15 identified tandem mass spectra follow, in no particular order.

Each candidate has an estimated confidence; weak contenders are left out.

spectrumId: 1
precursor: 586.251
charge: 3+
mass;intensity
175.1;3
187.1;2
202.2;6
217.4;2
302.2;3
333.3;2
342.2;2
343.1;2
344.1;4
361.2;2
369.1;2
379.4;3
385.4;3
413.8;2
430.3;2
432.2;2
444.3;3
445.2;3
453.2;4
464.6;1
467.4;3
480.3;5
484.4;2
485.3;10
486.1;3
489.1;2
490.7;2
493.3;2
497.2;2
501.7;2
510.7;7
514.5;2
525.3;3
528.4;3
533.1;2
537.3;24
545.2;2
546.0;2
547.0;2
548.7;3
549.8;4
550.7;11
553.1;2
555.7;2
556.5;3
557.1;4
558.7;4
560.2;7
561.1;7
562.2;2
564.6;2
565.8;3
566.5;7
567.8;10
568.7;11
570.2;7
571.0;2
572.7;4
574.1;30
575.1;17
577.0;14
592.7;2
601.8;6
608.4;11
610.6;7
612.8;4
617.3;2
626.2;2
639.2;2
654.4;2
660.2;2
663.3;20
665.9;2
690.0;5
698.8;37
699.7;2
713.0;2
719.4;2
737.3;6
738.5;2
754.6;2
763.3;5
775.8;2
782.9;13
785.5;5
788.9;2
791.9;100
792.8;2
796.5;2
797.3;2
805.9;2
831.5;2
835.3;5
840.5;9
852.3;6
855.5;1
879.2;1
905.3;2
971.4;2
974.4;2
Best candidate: SSGEATKDEDEAGFGEK
Probability: 99%
Assignments: b2+ (175.1), b4+ (361.2), y4+ (480.3), b6+ (533.1), y5+ (537.3), y6+ (608.4), y11++ (612.8), y12++ (663.3), y13++ (698.8), y7-H2O+ (719.4), y7+ (737.3), y7+ isotope (738.5), y14++ (763.3), y15-H2O++ (782.9), y15++ (791.9), y8+ (852.3)

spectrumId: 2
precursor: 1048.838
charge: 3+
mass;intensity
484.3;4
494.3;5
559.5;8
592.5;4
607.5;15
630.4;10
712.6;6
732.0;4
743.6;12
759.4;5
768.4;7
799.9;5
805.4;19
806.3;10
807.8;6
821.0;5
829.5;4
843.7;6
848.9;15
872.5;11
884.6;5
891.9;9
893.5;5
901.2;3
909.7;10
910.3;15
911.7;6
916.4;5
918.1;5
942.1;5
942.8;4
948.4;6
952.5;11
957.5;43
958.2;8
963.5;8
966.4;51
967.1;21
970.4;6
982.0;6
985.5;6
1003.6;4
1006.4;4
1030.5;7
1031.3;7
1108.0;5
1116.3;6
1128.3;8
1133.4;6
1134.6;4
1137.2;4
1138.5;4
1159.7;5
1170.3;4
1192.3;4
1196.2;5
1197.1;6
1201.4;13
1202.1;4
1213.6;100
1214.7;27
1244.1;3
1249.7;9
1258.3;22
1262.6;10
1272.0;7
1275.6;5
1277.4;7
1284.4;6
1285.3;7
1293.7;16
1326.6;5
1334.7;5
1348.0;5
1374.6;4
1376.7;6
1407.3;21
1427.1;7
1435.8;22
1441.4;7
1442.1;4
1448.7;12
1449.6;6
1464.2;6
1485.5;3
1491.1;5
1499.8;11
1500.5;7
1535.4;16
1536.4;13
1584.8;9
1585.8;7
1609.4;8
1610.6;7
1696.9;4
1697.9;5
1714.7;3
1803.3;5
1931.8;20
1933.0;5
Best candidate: KAYGGDGGTYYEWSPADLPMLELANIGGAK
Probability: 99%
Assignments: y6+ (559.5), b6+ (592.5), y12++ (607.5), y7+ (630.4), y8+ (743.6), y16++ (805.4), y17++ (848.9), y9+ (872.5), b17++ (910.3), y18++ (942.1), b10-H2O+ (952.5), b18-H2O++ (957.5), b18++ (966.4), b10+ (970.4), y10+ (985.5), b21-H2O++ (1128.3), b11+ (1133.4), b11+ isotope (1134.6), b21++ (1137.2), b22++ (1201.4), y12+ (1213.6), y12+ isotope (1214.7), b23++ (1258.3), b12+ (1262.6), y24++ (1277.4), b24++ (1293.7), y13+ (1326.6), y25++ (1334.7), b26++ (1407.3), b27++ (1435.8), b13+ (1448.7), b13+ isotope (1449.6), b29++ or y29-H2O++ (1499.8), y17+ (1696.9), y17+ isotope (1697.9), b18+ (1931.8)

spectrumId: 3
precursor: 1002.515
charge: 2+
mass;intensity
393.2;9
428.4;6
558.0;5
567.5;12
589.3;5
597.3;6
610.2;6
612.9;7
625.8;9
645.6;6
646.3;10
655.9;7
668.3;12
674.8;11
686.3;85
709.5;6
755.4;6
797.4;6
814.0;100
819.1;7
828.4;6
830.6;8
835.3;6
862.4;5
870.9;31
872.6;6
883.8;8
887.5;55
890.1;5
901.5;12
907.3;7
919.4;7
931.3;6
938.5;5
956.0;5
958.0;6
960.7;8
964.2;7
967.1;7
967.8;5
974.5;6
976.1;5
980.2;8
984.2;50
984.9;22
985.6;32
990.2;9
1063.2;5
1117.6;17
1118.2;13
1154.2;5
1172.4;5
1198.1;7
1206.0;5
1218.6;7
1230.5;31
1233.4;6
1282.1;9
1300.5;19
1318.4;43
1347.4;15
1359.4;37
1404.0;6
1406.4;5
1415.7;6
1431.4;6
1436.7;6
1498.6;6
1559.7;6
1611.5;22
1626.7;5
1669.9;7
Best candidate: ETFPGIEIDTSQPPVVFK
Probability: 99%
Assignments: y3+ (393.2), y5+ (589.3), y6-H2O+ (668.3), y6+ (686.3), y7-NH3+ (797.4), y15++ (814.0), y16++ or b8+ (887.5), y8+ (901.5), a9+ (974.5), y10+ (1117.6), b11-H2O+ (1172.4), y11+ (1230.5), b12-H2O+ (1300.5), b12+ (1318.4), y12+ (1359.4), b13+ (1415.7), b15+ (1611.5), y15+ (1626.7)

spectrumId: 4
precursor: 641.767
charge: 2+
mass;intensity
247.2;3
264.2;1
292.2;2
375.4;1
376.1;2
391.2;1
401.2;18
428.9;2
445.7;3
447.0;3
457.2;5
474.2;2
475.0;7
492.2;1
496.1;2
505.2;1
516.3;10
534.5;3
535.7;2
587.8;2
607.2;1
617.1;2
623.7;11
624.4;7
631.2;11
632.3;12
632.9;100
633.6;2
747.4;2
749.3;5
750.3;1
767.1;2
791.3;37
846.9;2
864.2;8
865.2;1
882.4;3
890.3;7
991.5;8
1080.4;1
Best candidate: QYTVC[Carbamidomethyl]DDPER
Probability: 99%
Assignments: a2+ (264.2), b3-NH3+ (376.1), y3+ (401.2), y7++ (445.7), b4-H2O+ (474.2), y8++ (496.1), y4+ (516.3), a5+ (624.4), y5+ (631.2), precursor-H2O++ (632.9), b6-H2O+ (749.3), y6+ (791.3), b7+ (882.4), y8+ (991.5)

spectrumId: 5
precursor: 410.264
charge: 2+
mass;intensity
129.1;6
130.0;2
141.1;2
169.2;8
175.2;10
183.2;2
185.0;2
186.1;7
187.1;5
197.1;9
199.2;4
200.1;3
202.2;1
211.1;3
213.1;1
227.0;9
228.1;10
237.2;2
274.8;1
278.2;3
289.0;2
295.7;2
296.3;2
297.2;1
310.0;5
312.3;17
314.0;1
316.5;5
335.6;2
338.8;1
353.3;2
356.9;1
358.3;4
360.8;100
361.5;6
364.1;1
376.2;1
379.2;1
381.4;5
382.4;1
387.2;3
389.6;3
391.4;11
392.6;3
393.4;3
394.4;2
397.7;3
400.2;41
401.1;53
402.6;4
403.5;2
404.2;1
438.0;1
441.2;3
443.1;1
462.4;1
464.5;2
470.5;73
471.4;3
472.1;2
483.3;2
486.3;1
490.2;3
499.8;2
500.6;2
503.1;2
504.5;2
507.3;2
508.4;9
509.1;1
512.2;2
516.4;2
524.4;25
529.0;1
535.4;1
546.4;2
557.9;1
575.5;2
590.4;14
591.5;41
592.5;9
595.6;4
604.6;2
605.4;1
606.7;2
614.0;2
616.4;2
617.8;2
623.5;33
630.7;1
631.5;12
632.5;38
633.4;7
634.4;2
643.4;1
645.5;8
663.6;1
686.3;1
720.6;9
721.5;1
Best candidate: VPVLVHR
Probability: 98%
Assignments: a2+ (169.2), y1+ (175.2), b2+ (197.1), b3-H2O+ (278.2), b3+ (296.3), y2+ (312.3), y6++ (360.8), a4+ (381.4), b4-H2O+ (391.4), b4-H2O+ isotope (392.6), y3-H2O+ (393.4), precursor-H2O++ (401.1), b5+ (508.4), y4+ (524.4), y5+ (623.5), b6+ (645.5), y6+ (720.6), y6+ isotope (721.5)

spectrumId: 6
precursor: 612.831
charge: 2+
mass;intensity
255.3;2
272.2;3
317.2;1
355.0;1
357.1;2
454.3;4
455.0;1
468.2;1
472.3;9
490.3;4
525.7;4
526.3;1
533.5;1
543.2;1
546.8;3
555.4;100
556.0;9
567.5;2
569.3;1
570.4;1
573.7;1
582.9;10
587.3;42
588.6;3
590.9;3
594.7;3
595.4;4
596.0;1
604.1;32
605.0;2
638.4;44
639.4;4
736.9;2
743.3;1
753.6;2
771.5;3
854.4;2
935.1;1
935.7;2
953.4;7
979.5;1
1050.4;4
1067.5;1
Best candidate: DRVTDALHAAR
Probability: 99%
Assignments: b2-NH3+ (255.3), b2+ (272.2), b4+ (472.3), b9++ (490.3), y10++ (555.4), b5+ (587.3), precursor-H2O++ (604.1), y6+ (638.4), y6+ isotope (639.4), b7+ (771.5), y8+ (854.4), y9+ (953.4), b10+ (1050.4)

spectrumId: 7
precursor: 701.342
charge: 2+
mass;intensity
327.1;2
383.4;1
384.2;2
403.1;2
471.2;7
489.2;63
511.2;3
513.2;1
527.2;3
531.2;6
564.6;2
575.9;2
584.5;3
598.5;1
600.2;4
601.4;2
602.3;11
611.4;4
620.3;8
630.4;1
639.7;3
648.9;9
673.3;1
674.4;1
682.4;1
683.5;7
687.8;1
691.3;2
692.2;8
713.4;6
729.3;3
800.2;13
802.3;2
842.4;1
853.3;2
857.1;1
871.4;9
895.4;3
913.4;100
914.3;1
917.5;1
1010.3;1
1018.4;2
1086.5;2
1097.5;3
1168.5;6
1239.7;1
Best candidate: AEDSKPTAIPSAAGS
Probability: 99%
Assignments: y6-H2O+ (471.2), y6+ (489.2), b5+ (531.2), a6+ (600.2), y7+ (602.3), b13++ (620.3), b14++ (648.9), b7+ (729.3), b8+ (800.2), y10-H2O+ (853.3), y10+ (871.4), b9-H2O+ (895.4), b9+ (913.4), b9+ isotope (914.3), b11+ (1097.5), b12+ (1168.5)

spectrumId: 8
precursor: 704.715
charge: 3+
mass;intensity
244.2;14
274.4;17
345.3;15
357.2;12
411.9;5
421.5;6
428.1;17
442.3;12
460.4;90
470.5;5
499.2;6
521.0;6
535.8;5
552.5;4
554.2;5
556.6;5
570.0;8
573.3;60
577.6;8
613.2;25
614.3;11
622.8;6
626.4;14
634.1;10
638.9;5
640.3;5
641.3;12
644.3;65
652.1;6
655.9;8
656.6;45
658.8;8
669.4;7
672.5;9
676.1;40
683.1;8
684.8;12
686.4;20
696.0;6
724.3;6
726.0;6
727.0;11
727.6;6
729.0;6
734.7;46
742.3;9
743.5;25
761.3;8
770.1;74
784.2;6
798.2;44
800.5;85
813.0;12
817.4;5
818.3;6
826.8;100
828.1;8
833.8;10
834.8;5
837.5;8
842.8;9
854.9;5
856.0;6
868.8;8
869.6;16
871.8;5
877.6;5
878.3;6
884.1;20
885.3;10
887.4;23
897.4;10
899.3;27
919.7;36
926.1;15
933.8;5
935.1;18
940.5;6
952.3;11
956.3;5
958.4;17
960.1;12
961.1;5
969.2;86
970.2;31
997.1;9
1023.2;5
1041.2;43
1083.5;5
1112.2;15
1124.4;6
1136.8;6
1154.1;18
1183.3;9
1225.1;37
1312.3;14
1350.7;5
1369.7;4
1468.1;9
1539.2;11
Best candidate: DQLADIAATAALASGVALDAVR
Probability: 99%
Assignments: b2+ (244.2), y3+ (345.3), b3+ (357.2), b4+ (428.1), y4+ (460.4), y5+ (573.3), b12++ (577.6), b13++ (613.2), y6-H2O+ (626.4), y6+ (644.3), b14++ (656.6), y16++ (729.0), b16++ (734.7), y7+ (743.5), b17-H2O++ (761.3), b17++ (770.1), b8+ (798.2), y8+ (800.5), b18++ (826.8), y18++ (842.8), y9+ (887.4), b9+ (899.3), b20++ (919.7), y20-H2O++ (926.1), y20++ (935.1), y10-H2O+ (940.5), b10-H2O+ (952.3), y10+ (958.4), b21++ (969.2), b15+ (1369.7)

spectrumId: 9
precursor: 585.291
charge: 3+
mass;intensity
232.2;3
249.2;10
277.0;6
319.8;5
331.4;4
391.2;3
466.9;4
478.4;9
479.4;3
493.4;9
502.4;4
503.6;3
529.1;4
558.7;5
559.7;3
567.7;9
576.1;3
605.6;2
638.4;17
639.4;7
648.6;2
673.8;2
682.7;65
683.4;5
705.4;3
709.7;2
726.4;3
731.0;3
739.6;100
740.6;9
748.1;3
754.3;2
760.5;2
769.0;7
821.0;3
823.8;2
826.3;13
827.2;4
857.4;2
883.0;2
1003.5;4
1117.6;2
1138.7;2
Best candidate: LYNPEKEELC[Carbamidomethyl]FVGR
Probability: 99%
Assignments: y2+ (232.2), a2+ (249.2), y5++ (319.8), y3+ (331.4), b3+ (391.2), y4+ (478.4), y4+ isotope (479.4), b8-H2O++ or y12+++ (493.4), b8++ (502.4), y5+ (638.4), y5+ isotope (639.4), y11++ (682.7), y12++ (739.6), y13++ (821.0), b7-NH3+ (857.4), b8+ (1003.5)

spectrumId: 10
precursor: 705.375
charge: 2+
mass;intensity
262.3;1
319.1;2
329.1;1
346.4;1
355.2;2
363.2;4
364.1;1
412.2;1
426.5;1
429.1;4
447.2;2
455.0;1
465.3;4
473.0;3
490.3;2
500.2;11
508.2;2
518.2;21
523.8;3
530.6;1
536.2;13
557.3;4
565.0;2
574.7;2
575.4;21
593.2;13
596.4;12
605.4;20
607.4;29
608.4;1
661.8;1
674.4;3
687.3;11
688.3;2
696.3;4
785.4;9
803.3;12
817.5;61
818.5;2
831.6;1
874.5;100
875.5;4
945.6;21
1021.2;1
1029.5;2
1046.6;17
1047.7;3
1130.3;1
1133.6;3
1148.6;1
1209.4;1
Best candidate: SLYTAGPLPFTSR
Probability: 99%
Assignments: y3+ (363.2), b4-H2O+ (447.2), b4+ (465.3), b5-H2O+ (518.2), y10++ (523.8), b5+ (536.2), b6-H2O+ (575.4), b6+ (593.2), y11-H2O++ (596.4), y11++ (605.4), y5+ (607.4), y5+ isotope (608.4), precursor-H2O++ (696.3), b8-H2O+ (785.4), b8+ (803.3), y7+ (817.5), y7+ isotope (818.5), y8+ (874.5), y8+ isotope (875.5), y9+ (945.6), y10+ (1046.6), b11+ (1148.6)

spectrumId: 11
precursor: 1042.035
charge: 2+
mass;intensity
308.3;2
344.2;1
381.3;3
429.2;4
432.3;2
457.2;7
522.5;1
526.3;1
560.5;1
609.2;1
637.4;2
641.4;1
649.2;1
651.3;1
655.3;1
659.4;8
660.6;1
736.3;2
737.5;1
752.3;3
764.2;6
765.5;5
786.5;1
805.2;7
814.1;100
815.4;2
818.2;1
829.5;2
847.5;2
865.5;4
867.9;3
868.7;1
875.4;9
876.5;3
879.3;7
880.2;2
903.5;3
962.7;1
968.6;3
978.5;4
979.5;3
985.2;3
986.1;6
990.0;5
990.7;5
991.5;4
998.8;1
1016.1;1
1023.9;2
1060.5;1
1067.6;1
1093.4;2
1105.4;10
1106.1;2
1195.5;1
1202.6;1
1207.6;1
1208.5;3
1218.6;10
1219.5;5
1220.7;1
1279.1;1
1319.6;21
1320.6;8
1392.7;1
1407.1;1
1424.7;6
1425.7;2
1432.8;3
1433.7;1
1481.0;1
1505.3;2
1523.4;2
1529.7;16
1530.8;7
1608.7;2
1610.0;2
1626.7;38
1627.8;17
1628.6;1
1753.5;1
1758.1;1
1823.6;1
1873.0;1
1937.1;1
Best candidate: LPDMPPITLDDTDVQTALK
Probability: 99%
Assignments: a4+ (429.2), b4+ (457.2), y6+ (659.4), y6+ isotope (660.6), b7+ (764.2), y14++ (765.5), y15++ (814.1), b8-H2O+ (847.5), b8+ (865.5), y8+ (875.4), y8+ isotope (876.5), y16++ (879.3), b9+ (978.5), b9+ isotope (979.5), y9+ (990.7), y9+ isotope (991.5), b10+ (1093.4), y10+ (1105.4), b11+ (1208.5), y11+ (1218.6), y11+ isotope (1219.5), y12+ (1319.6), y12+ isotope (1320.6), b13+ (1424.7), b13+ isotope (1425.7), y13+ (1432.8), y13+ isotope (1433.7), y14+ (1529.7), y14+ isotope (1530.8), y15-H2O+ (1608.7), y15-NH3+ (1610.0), y15+ (1626.7), y15+ isotope (1627.8)

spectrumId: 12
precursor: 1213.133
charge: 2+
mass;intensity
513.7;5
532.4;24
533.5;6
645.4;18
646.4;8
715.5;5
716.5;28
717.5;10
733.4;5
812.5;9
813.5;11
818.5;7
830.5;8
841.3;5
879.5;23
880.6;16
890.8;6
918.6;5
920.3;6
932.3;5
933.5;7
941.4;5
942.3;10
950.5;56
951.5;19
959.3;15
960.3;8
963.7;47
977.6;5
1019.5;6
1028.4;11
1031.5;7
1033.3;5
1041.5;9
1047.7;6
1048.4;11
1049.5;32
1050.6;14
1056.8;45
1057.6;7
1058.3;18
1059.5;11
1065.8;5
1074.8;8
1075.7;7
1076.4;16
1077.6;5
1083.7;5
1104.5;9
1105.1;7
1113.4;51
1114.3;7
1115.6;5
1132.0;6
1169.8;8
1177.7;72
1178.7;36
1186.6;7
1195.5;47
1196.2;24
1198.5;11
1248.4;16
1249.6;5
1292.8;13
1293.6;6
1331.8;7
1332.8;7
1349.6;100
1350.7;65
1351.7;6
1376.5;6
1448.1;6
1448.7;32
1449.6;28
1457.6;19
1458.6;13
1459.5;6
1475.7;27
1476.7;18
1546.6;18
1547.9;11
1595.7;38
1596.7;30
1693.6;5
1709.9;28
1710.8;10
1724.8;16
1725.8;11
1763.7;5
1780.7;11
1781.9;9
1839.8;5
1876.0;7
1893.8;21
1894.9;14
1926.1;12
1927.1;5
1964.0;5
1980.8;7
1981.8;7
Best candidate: SLLGESNEFVGDKVAYALSQGLK
Probability: 99%
Assignments: y5+ (532.4), y5+ isotope (533.5), y6+ (645.4), y6+ isotope (646.4), y7+ (716.5), y7+ isotope (717.5), b8+ (830.5), y8+ (879.5), y8+ isotope (880.6), y9-H2O+ (932.3), y9-NH3+ (933.5), y9+ (950.5), y9+ isotope (951.5), b9-H2O+ (959.3), y18++ (963.7), y10-H2O+ (1031.5), a10+ (1048.4), y10+ (1049.5), y10+ isotope (1050.6), y20++ (1056.8), b10-H2O+ (1058.3), b10+ (1076.4), b10+ isotope (1077.6), y21++ (1113.4), b11-H2O+ (1115.6), y22++ (1169.8), y11+ (1177.7), y11+ isotope (1178.7), b12+ (1248.4), b12+ isotope (1249.6), y12+ (1292.8), y12+ isotope (1293.6), y13-H2O+ (1331.8), y13+ (1349.6), y13+ isotope (1350.7), b13+ (1376.5), y14+ (1448.7), y14+ isotope (1449.6), b14-H2O+ (1457.6), b14+ (1475.7), b14+ isotope (1476.7), b15+ (1546.6), y15+ (1595.7), y15+ isotope (1596.7), b16+ (1709.9), b16+ isotope (1710.8), y16+ (1724.8), y16+ isotope (1725.8), b17-NH3+ (1763.7), b17+ (1780.7), b17+ isotope (1781.9), b18-H2O+ (1876.0), b18+ (1893.8), b18+ isotope (1894.9), y18+ (1926.1), y18+ isotope (1927.1), b19-NH3+ (1964.0), b19+ (1980.8), b19+ isotope (1981.8)

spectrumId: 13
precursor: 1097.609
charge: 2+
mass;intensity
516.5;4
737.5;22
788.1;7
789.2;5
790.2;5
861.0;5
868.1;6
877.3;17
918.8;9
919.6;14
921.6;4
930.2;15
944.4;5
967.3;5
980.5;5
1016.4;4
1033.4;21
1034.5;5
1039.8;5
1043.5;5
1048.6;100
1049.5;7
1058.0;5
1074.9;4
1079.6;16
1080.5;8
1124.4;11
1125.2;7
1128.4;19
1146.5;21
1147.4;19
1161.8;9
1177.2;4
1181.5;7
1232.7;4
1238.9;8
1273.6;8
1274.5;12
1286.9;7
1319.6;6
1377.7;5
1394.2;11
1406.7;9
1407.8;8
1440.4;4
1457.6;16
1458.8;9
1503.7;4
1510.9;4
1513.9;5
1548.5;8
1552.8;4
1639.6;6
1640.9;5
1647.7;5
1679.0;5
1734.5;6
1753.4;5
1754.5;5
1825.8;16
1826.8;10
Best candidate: MLLPFWSSALPTLPVTAPPR
Probability: 90%
Assignments: y7+ (737.5), y17++ (918.8), b8-H2O+ (944.4), b9+ (1033.4), b9+ isotope (1034.5), y10+ (1048.6), y10+ isotope (1049.5), b10-H2O+ (1128.4), b10+ (1146.5), b10+ isotope (1147.4), y11+ (1161.8), y12+ (1232.7), y13+ (1319.6), y14+ (1406.7), y14+ isotope (1407.8), b13+ (1457.6), b13+ isotope (1458.8), b17+ (1825.8), b17+ isotope (1826.8)

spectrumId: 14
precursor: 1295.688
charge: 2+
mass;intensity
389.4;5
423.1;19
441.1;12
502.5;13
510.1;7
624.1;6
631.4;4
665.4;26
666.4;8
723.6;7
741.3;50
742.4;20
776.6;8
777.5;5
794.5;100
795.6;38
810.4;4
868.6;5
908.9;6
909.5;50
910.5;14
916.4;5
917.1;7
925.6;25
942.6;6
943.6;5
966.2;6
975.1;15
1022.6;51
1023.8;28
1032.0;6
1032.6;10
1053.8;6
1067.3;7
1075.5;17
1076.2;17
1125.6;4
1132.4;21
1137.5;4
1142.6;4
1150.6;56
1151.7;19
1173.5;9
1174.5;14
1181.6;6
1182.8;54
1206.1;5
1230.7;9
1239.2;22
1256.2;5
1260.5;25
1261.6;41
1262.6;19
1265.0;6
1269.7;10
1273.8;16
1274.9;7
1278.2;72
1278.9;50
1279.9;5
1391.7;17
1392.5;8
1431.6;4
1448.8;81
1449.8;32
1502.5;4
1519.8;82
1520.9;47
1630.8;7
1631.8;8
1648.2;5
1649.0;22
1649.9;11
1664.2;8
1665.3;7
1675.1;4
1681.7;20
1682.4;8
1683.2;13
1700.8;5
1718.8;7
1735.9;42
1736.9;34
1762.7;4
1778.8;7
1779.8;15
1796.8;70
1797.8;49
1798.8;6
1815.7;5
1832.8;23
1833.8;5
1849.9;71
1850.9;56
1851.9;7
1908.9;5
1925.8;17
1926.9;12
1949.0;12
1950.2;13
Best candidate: [Acetyl]-AITLSNVNSEAGLQKLDEYLLTR
Probability: 99%
Assignments: y3+ (389.4), b4-H2O+ (423.1), b4+ (441.1), y4+ (502.5), y5+ (665.4), y5+ isotope (666.4), b7-H2O+ (723.6), b7+ (741.3), b7+ isotope (742.4), y6+ (794.5), y6+ isotope (795.6), y15++ (868.6), y7+ (909.5), y7+ isotope (910.5), b9-NH3+ or y16++ (925.6), b9+ (942.6), y17++ (975.1), y8+ (1022.6), y8+ isotope (1023.8), y18++ (1032.0), y19++ (1075.5), b11-NH3+ (1125.6), y20++ (1132.4), b11+ (1142.6), y9+ (1150.6), y9+ isotope (1151.7), b12-H2O+ (1181.6), y21++ (1182.8), y22++ (1239.2), y11+ (1391.7), y11+ isotope (1392.5), y12+ (1448.8), y12+ isotope (1449.8), y13+ (1519.8), y13+ isotope (1520.9), y14-H2O+ (1630.8), y14-NH3+ (1631.8), y14+ (1649.0), y14+ isotope (1649.9), b16+ (1681.7), y15-NH3+ (1718.8), y15+ (1735.9), y15+ isotope (1736.9), b17-NH3+ (1779.8), b17+ (1796.8), b17+ isotope (1797.8), y16-NH3+ (1832.8), y16-NH3+ isotope (1833.8), y16+ (1849.9), y16+ isotope (1850.9), b18-NH3+ (1908.9), b18+ (1925.8), b18+ isotope (1926.9), y17+ (1949.0), y17+ isotope (1950.2)

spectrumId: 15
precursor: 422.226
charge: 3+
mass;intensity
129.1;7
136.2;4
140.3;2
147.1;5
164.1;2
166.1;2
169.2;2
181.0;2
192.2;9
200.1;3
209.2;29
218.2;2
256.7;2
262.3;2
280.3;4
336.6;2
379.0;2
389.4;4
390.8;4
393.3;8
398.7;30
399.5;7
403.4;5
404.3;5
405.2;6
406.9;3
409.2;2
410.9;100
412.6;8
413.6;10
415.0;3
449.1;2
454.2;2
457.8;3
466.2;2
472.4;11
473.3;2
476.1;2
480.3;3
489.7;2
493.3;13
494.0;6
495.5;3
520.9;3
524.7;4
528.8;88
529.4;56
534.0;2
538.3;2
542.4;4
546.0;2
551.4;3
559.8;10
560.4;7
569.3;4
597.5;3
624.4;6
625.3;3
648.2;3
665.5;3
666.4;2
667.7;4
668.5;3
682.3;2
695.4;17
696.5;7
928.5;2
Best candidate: AHAAENAKPVEK
Probability: 99%
Assignments: y1+ (147.1), b2-NH3+ (192.2), b2+ (209.2), b3+ (280.3), y7++ (393.3), y11+++ (398.7), y8++ (457.8), y4+ (472.4), y4+ isotope (473.3), b5+ (480.3), y9++ (493.3), b10++ (495.5), y10++ (528.8), b11++ (559.8), y11++ (597.5), b7+ (665.5)

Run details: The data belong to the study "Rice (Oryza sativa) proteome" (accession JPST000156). The sample material stems from Oryza sativa. Shotgun proteogenomics of undifferentiated cultured rice cells to build a proteome database that maps peptides to the rice genome and finds novel gene features. Tryptic digests were analysed unfractionated or after strong cation exchange or isoelectric focusing fractionation. Tryptic digests of cultured rice cell proteins, optionally fractionated by SCX or IEF; nanoLC-MS/MS on an LTQ Orbitrap hybrid ion trap-orbitrap. Proteins were cut into peptides with trypsin. Spectrometer: LTQ Orbitrap. Fragment m/z values are accurate only to about 0.5.